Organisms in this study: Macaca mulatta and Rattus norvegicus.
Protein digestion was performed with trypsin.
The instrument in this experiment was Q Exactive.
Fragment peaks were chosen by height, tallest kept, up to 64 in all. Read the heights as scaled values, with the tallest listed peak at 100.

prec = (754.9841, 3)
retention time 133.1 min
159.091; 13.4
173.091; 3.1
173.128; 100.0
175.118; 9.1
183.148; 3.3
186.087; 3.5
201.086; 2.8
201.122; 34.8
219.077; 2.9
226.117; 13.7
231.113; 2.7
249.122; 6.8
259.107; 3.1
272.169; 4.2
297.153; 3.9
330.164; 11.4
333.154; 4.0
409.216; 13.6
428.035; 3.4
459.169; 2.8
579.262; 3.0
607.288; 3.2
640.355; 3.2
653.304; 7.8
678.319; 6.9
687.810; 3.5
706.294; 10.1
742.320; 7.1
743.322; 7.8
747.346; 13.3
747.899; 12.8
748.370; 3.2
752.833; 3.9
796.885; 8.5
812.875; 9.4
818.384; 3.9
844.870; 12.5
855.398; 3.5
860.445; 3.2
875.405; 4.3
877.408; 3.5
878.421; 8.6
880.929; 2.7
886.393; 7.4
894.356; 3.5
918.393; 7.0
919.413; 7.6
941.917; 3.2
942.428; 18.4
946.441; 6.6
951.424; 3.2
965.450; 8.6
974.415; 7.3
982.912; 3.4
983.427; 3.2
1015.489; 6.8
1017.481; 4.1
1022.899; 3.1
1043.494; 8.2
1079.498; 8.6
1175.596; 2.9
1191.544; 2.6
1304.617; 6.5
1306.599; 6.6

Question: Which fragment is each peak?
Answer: 173.128 a(2) | 175.118 y(1) | 186.087 int. GQ | 201.122 b(2) | 219.077 int. AM[Oxidation] | 330.164 b(3) | 333.154 int. FGQ | 409.216 y(3) | 678.319 y(6)-CH4SO | 687.810 y(12)-H3PO4^2 | 742.320 y(6) | 844.870 y(15)-H3PO4^2 | 855.398 y(7) | 918.393 y(16)-H3PO4^2 | 942.428 y(8) | 982.912 y(17)-H3PO4^2 | 1015.489 y(9)-CH4SO | 1022.899 y(17)-H2O^2

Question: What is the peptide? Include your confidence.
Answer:
- SIEFGQES[Phospho]PEHSLAM[Oxidation]DFSR, probability 99%

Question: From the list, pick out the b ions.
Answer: b2 and b3.

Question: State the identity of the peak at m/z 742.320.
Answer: m/z 742.320 = y(6); the last 6 residues (AMDFSR), charge 1+.